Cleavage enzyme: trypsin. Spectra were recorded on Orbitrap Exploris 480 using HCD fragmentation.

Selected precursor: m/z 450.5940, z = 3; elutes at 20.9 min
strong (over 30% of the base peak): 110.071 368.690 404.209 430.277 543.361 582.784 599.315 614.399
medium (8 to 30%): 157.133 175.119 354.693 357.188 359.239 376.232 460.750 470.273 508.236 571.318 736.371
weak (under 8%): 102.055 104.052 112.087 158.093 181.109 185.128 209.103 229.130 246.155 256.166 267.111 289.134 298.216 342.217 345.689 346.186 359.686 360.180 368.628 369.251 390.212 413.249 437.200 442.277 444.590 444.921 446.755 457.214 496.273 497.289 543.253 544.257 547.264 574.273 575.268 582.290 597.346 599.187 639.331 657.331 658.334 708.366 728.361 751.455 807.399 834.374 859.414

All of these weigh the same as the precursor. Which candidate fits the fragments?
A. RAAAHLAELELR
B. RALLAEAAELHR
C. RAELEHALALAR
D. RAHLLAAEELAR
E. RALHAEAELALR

The answer is C.

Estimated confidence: 0.99
Interpreted peaks: [(599.315, "b5"), (368.690, "b6^2"), (110.071, "imm(H)"), (543.361, "y5"), (614.399, "y6"), (430.277, "y4"), (404.209, "b7^2"), (157.133, "int AL-CO"), (376.232, "y7^2"), (175.119, "y1"), (571.318, "a5"), (470.273, "b4"), (359.239, "y3"), (460.750, "b8^2"), (736.371, "b6"), (357.188, "b3"), (751.455, "y7"), (496.273, "b9^2"), (185.128, "int AL"), (444.921, "prec-NH3^3"), (359.686, "b6-H2O^2"), (444.590, "prec-H2O^3"), (582.290, "b5-NH3"), (158.093, "y1-NH3"), (360.180, "b6-NH3^2"), (102.055, "imm(E)"), (442.277, "a4"), (209.103, "int HA"), (229.130, "y2-NH3"), (256.166, "int ALA"), (246.155, "y2"), (413.249, "y4-NH3"), (369.251, "int ALAL"), (342.217, "y3-NH3"), (112.087, "imm(R-NH3)"), (497.289, "y9^2"), (181.109, "int HA-CO")]